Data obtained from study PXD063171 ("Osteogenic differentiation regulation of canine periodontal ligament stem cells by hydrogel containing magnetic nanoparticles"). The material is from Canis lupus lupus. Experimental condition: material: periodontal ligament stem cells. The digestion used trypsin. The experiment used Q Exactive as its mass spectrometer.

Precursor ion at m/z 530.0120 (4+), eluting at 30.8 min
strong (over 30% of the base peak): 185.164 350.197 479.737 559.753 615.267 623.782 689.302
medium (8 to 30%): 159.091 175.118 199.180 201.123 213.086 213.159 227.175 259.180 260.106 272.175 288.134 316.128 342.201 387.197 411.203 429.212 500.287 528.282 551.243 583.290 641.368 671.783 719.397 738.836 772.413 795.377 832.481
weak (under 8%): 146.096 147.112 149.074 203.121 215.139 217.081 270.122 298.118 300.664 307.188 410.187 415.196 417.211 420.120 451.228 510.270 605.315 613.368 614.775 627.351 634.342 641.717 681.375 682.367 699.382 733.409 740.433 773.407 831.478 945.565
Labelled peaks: y1 +R (175.118), y3 +PD (387.197), y5++ +GR (300.664), y6 +V (699.382), y6++ (350.197), y8++ +SD (451.228), y9++ +G (479.737), y10++ +C(+57.02) (559.753), y11++ +Q (623.782), y12++ +M (689.302), y13++ +V (738.836), y14++ +I (795.377), b2 +LV (213.159), b3 +E (342.201), b4 +W (528.282), b5 +I (641.368), b6 +V (740.433), y5-NH3 (583.290), y6-H2O (681.375), y6-NH3 (682.367), y10-NH3++ (551.243), y11-H2O++ (614.775), y11-NH3++ (615.267), b4-H2O (510.270), a2 (185.164), a4 (500.287), a5 (613.368), internal PD (213.086), internal MQ (260.106), internal EW-CO (288.134), internal EW-H2O (298.118), internal EW (316.128), internal EWI-H2O (411.203), internal VEW (415.196), internal C(+57.02)GSD (420.120), internal EWI (429.212), imm. W (159.091)
Suggested sequence: LVEWIVMQC(+57.02)GSDVGRPDR
Match confidence: confident
Theoretical neutral mass: 2116.0194 Da; Precursor error: -0.2 ppm; Share of listed intensity explained: 76%; Precursor neutral mass: 2116.019 Da